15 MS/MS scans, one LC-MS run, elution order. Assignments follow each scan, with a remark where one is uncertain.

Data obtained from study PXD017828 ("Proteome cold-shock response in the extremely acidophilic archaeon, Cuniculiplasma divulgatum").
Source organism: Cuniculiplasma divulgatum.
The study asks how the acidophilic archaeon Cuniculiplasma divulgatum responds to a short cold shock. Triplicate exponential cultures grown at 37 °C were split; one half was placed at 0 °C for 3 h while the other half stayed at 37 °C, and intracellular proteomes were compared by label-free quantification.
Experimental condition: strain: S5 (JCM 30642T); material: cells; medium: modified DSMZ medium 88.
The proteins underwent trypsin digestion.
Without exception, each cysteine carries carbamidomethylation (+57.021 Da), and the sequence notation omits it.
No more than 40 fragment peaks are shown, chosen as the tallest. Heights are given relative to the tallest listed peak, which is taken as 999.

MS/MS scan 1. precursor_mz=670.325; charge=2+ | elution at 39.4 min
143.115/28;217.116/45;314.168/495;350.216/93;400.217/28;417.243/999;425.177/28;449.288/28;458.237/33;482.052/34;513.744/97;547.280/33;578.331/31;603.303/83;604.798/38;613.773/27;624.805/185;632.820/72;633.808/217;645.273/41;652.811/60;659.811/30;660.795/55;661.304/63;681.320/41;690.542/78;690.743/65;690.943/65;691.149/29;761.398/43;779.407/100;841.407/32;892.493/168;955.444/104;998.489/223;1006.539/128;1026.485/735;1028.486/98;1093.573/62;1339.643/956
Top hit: RGDVCGPVNAPPT
Confidence: moderate
Assigned peaks:
143.115/28 (none);217.116/45 (y2);314.168/495 (y3);350.216/93 (none);400.217/28 (none);417.243/999 (none);425.177/28 (none);449.288/28 (none);458.237/33 (none);482.052/34 (none);513.744/97 (b10^2);547.280/33 (none);578.331/31 (none);603.303/83 (none);604.798/38 (none);613.773/27 (none);624.805/185 (none);632.820/72 (none);633.808/217 (none);645.273/41 (b6);652.811/60 (none);659.811/30 (none);660.795/55 (none);661.304/63 (none);681.320/41 (none);690.542/78 (none);690.743/65 (none);690.943/65 (none);691.149/29 (none);761.398/43 (none);779.407/100 (none);841.407/32 (b8);892.493/168 (none);955.444/104 (b9);998.489/223 (a10);1006.539/128 (none);1026.485/735 (b10);1028.486/98 (none);1093.573/62 (none);1339.643/956 (precursor)

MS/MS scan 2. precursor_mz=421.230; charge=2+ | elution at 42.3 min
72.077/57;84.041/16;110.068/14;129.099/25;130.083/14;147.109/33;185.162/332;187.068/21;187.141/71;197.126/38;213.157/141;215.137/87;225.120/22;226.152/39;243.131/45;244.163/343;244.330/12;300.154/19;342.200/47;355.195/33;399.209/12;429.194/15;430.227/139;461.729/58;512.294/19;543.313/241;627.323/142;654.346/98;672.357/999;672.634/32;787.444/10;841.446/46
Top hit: TIDLSHR
Confidence: weak
Assigned peaks:
72.077/57 (none);84.041/16 (none);110.068/14 (none);129.099/25 (none);130.083/14 (none);147.109/33 (none);185.162/332 (none);187.068/21 (none);187.141/71 (a2);197.126/38 (b2-H2O);213.157/141 (none);215.137/87 (b2);225.120/22 (none);226.152/39 (none);243.131/45 (none);244.163/343 (none);244.330/12 (none);300.154/19 (none);342.200/47 (none);355.195/33 (none);399.209/12 (y3);429.194/15 (none);430.227/139 (none);461.729/58 (none);512.294/19 (y4);543.313/241 (none);627.323/142 (y5);654.346/98 (none);672.357/999 (none);672.634/32 (none);787.444/10 (none);841.446/46 (none)

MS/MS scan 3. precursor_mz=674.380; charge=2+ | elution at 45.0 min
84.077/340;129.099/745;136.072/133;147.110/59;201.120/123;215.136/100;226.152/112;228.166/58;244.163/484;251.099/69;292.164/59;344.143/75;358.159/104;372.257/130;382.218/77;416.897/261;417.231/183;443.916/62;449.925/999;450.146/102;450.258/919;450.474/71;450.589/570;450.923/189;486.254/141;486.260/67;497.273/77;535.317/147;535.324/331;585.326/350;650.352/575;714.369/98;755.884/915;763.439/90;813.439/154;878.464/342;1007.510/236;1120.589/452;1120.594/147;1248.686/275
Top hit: VKLEDLDYKPK
Confidence: very strong
PTMs: none; Share of listed intensity explained: 38%; Bonds covered: 10 of 10; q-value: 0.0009; Stretches of unproven order: none
Assigned peaks:
84.077/340 (none);129.099/745 (none);136.072/133 (none);147.110/59 (y1);201.120/123 (none);215.136/100 (none);226.152/112 (none);228.166/58 (b2);244.163/484 (y2);251.099/69 (none);292.164/59 (none);344.143/75 (internal-DLD);358.159/104 (internal-LED);372.257/130 (y3);382.218/77 (y6^2);416.897/261 (none);417.231/183 (none);443.916/62 (none);449.925/999 (none);450.146/102 (none);450.258/919 (none);450.474/71 (none);450.589/570 (none);450.923/189 (none);486.254/141 (internal-KLED);486.260/67 (none);497.273/77 (none);535.317/147 (none);535.324/331 (y4);585.326/350 (b5);650.352/575 (y5);714.369/98 (none);755.884/915 (none);763.439/90 (y6);813.439/154 (b7);878.464/342 (y7);1007.510/236 (y8);1120.589/452 (y9);1120.594/147 (none);1248.686/275 (y10)

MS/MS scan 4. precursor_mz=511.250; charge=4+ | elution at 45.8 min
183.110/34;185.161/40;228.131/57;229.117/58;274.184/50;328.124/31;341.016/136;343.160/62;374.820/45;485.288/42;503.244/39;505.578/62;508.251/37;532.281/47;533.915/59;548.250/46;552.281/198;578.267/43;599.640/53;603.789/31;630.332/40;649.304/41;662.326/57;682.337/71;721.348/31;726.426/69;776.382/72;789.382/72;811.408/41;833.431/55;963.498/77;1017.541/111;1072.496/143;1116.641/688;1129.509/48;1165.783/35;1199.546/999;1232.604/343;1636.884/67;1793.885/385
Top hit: none found

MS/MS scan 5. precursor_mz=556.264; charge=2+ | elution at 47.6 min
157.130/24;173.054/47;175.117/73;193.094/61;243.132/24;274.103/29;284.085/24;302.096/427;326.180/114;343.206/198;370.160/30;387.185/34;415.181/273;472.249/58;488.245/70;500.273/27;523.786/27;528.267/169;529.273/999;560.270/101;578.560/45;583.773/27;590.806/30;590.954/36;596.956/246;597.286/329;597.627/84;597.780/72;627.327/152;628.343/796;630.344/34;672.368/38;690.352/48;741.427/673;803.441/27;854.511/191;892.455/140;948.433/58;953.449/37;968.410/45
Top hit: GQELYISSASG
Confidence: weak
Assigned peaks: nothing assigned

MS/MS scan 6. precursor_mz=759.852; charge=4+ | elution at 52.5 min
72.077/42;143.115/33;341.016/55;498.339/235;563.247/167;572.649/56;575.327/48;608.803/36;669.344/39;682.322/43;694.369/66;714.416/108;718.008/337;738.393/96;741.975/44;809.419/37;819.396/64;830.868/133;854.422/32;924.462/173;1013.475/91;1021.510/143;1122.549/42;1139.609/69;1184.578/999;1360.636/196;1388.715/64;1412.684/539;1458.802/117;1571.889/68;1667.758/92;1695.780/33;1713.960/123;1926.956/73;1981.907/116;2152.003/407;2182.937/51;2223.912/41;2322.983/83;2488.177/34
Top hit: unknown

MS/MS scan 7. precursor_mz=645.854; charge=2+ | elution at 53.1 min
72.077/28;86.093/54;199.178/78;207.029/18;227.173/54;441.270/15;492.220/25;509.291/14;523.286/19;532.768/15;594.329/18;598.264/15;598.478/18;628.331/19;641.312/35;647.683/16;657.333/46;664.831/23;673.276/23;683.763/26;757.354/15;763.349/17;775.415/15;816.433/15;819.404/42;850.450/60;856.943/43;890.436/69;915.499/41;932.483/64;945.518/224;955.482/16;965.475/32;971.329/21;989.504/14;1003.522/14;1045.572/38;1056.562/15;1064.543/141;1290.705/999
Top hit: IIVDPHAGEIAVG
Confidence: moderate
Assigned peaks:
72.077/28 (none);86.093/54 (none);199.178/78 (a2);207.029/18 (none);227.173/54 (b2);441.270/15 (b4);492.220/25 (internal-PHAGE);509.291/14 (none);523.286/19 (b10^2);532.768/15 (y11^2);594.329/18 (none);598.264/15 (none);598.478/18 (none);628.331/19 (none);641.312/35 (none);647.683/16 (none);657.333/46 (none);664.831/23 (none);673.276/23 (none);683.763/26 (none);757.354/15 (none);763.349/17 (none);775.415/15 (none);816.433/15 (none);819.404/42 (none);850.450/60 (y9);856.943/43 (none);890.436/69 (none);915.499/41 (none);932.483/64 (b9);945.518/224 (none);955.482/16 (none);965.475/32 (y10);971.329/21 (none);989.504/14 (none);1003.522/14 (none);1045.572/38 (b10);1056.562/15 (none);1064.543/141 (y11);1290.705/999 (precursor)

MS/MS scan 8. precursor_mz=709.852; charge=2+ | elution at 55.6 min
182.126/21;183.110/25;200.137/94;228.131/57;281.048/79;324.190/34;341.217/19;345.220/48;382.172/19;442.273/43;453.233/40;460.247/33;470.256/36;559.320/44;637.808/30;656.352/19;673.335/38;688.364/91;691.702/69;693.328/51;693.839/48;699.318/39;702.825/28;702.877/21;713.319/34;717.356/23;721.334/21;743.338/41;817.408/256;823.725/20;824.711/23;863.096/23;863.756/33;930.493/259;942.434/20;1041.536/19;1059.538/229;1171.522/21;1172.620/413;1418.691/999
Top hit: ANTSDFITHIDGK
Confidence: weak
Runners-up: VSRGSGTQEQDVR [very weak]
The fragments do not clearly separate these candidates.
Assigned peaks (first sequence):
182.126/21 (none);183.110/25 (none);200.137/94 (none);228.131/57 (none);281.048/79 (none);324.190/34 (none);341.217/19 (none);345.220/48 (none);382.172/19 (none);442.273/43 (none);453.233/40 (none);460.247/33 (none);470.256/36 (none);559.320/44 (none);637.808/30 (none);656.352/19 (none);673.335/38 (none);688.364/91 (none);691.702/69 (none);693.328/51 (none);693.839/48 (none);699.318/39 (none);702.825/28 (none);702.877/21 (none);713.319/34 (none);717.356/23 (none);721.334/21 (none);743.338/41 (none);817.408/256 (none);823.725/20 (none);824.711/23 (none);863.096/23 (none);863.756/33 (none);930.493/259 (y8);942.434/20 (none);1041.536/19 (none);1059.538/229 (none);1171.522/21 (none);1172.620/413 (none);1418.691/999 (precursor)

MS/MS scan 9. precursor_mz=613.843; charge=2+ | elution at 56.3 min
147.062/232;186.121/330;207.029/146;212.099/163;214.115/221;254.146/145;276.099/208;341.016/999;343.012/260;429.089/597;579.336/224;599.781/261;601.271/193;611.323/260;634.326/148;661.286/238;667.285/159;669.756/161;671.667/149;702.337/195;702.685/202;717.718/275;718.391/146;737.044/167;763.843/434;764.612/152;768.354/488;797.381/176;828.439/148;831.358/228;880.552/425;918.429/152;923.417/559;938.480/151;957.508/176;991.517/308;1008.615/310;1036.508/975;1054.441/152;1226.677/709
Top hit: SMGAPVIIDVPK
Confidence: weak
Assigned peaks:
147.062/232 (none);186.121/330 (none);207.029/146 (none);212.099/163 (none);214.115/221 (none);254.146/145 (none);276.099/208 (b3);341.016/999 (none);343.012/260 (none);429.089/597 (none);579.336/224 (none);599.781/261 (none);601.271/193 (none);611.323/260 (none);634.326/148 (none);661.286/238 (none);667.285/159 (none);669.756/161 (none);671.667/149 (none);702.337/195 (none);702.685/202 (none);717.718/275 (none);718.391/146 (none);737.044/167 (none);763.843/434 (none);764.612/152 (none);768.354/488 (none);797.381/176 (none);828.439/148 (none);831.358/228 (none);880.552/425 (y8);918.429/152 (none);923.417/559 (none);938.480/151 (none);957.508/176 (none);991.517/308 (none);1008.615/310 (y10);1036.508/975 (none);1054.441/152 (none);1226.677/709 (precursor)

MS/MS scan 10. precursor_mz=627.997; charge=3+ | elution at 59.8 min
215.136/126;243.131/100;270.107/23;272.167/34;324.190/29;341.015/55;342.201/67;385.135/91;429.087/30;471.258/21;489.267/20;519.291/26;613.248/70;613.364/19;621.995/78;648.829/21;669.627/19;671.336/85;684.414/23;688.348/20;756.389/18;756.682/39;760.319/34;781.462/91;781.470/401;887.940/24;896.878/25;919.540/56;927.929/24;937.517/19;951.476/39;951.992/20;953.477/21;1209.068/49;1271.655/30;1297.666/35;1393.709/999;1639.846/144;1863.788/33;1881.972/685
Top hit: unknown

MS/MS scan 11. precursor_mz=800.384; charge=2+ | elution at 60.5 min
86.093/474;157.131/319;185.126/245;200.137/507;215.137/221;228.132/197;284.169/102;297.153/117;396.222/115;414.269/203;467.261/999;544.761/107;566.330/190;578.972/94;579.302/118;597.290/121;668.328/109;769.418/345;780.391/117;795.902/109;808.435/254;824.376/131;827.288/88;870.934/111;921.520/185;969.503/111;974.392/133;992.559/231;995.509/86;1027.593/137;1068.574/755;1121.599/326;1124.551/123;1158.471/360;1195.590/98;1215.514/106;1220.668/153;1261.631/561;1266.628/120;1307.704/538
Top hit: MTTAAEDVLATADKY
Confidence: strong
PTMs: none; Share of listed intensity explained: 7%; Bonds covered: 6 of 14; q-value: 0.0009; Stretches of unproven order: M1-T3, D7-L9, T11-Y15
Assigned peaks:
86.093/474 (none);157.131/319 (none);185.126/245 (none);200.137/507 (none);215.137/221 (none);228.132/197 (none);284.169/102 (none);297.153/117 (none);396.222/115 (none);414.269/203 (none);467.261/999 (none);544.761/107 (none);566.330/190 (none);578.972/94 (none);579.302/118 (none);597.290/121 (y5);668.328/109 (y6);769.418/345 (none);780.391/117 (none);795.902/109 (none);808.435/254 (none);824.376/131 (none);827.288/88 (none);870.934/111 (none);921.520/185 (none);969.503/111 (none);974.392/133 (none);992.559/231 (none);995.509/86 (y9);1027.593/137 (none);1068.574/755 (none);1121.599/326 (none);1124.551/123 (y10);1158.471/360 (none);1195.590/98 (y11);1215.514/106 (none);1220.668/153 (none);1261.631/561 (none);1266.628/120 (y12);1307.704/538 (none)

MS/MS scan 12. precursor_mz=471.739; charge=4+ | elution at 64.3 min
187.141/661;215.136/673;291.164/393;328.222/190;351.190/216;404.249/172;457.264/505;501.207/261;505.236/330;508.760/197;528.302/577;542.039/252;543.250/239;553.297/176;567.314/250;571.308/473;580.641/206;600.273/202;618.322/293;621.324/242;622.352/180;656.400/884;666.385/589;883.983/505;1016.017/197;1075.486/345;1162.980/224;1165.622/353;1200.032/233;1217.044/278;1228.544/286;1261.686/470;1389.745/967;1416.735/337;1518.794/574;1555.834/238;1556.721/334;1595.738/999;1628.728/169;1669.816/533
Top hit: TLIEAGVPSENIAFISGK plus a calcium ion in place of two protons (+37.947 Da), site not determined
Confidence: weak
Assigned peaks:
187.141/661 (a2);215.136/673 (b2);291.164/393 (y3);328.222/190 (b3);351.190/216 (none);404.249/172 (y4);457.264/505 (b4);501.207/261 (none);505.236/330 (none);508.760/197 (none);528.302/577 (b5);542.039/252 (none);543.250/239 (y10-H2O^2);553.297/176 (none);567.314/250 (b6-H2O);571.308/473 (none);580.641/206 (none);600.273/202 (none);618.322/293 (none);621.324/242 (none);622.352/180 (y6);656.400/884 (none);666.385/589 (b7-H2O);883.983/505 (none);1016.017/197 (none);1075.486/345 (none);1162.980/224 (none);1165.622/353 (none);1200.032/233 (none);1217.044/278 (none);1228.544/286 (none);1261.686/470 (none);1389.745/967 (none);1416.735/337 (none);1518.794/574 (none);1555.834/238 (none);1556.721/334 (y15);1595.738/999 (none);1628.728/169 (none);1669.816/533 (y16)

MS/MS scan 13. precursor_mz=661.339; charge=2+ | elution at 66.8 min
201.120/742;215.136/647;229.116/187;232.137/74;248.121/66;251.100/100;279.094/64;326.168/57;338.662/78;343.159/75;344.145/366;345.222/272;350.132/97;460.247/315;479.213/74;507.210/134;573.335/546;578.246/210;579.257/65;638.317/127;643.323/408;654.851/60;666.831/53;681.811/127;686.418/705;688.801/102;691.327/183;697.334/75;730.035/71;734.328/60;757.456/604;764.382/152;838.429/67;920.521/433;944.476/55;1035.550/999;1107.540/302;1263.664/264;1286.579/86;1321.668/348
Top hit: INDYPVELYPV
Confidence: weak
Assigned peaks:
201.120/742 (none);215.136/647 (y2);229.116/187 (none);232.137/74 (none);248.121/66 (none);251.100/100 (none);279.094/64 (none);326.168/57 (none);338.662/78 (none);343.159/75 (b3);344.145/366 (none);345.222/272 (none);350.132/97 (none);460.247/315 (none);479.213/74 (none);507.210/134 (none);573.335/546 (none);578.246/210 (none);579.257/65 (none);638.317/127 (none);643.323/408 (none);654.851/60 (none);666.831/53 (none);681.811/127 (none);686.418/705 (none);688.801/102 (none);691.327/183 (none);697.334/75 (none);730.035/71 (none);734.328/60 (none);757.456/604 (none);764.382/152 (none);838.429/67 (none);920.521/433 (none);944.476/55 (b8);1035.550/999 (none);1107.540/302 (b9);1263.664/264 (none);1286.579/86 (none);1321.668/348 (precursor)

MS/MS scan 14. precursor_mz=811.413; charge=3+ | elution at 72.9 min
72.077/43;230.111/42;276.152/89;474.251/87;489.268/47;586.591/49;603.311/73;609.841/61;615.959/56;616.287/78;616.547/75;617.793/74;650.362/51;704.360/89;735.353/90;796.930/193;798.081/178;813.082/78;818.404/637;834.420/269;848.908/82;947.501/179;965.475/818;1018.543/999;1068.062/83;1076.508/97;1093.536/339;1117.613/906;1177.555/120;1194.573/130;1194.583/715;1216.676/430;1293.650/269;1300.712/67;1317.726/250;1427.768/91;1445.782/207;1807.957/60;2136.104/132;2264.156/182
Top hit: no peptide assigned

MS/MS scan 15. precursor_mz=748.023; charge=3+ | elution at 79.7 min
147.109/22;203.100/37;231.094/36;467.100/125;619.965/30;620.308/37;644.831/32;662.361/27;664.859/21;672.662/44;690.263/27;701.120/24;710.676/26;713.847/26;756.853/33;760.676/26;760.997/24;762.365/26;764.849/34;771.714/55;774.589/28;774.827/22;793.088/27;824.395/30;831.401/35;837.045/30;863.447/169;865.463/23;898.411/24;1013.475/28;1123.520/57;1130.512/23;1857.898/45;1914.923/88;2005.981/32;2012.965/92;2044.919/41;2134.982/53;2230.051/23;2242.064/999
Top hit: ETPGPVSIEVIAEDYDNMLK with a sodium ion in place of a proton (+21.982 Da); the site is not settled
Confidence: weak
Assigned peaks:
147.109/22 (none);203.100/37 (a2);231.094/36 (b2);467.100/125 (none);619.965/30 (none);620.308/37 (y5);644.831/32 (none);662.361/27 (none);664.859/21 (none);672.662/44 (none);690.263/27 (none);701.120/24 (none);710.676/26 (none);713.847/26 (none);756.853/33 (none);760.676/26 (none);760.997/24 (none);762.365/26 (none);764.849/34 (none);771.714/55 (none);774.589/28 (none);774.827/22 (none);793.088/27 (none);824.395/30 (none);831.401/35 (y14^2);837.045/30 (none);863.447/169 (none);865.463/23 (none);898.411/24 (y7);1013.475/28 (none);1123.520/57 (none);1130.512/23 (none);1857.898/45 (y16);1914.923/88 (y17);2005.981/32 (none);2012.965/92 (none);2044.919/41 (none);2134.982/53 (none);2230.051/23 (none);2242.064/999 (precursor)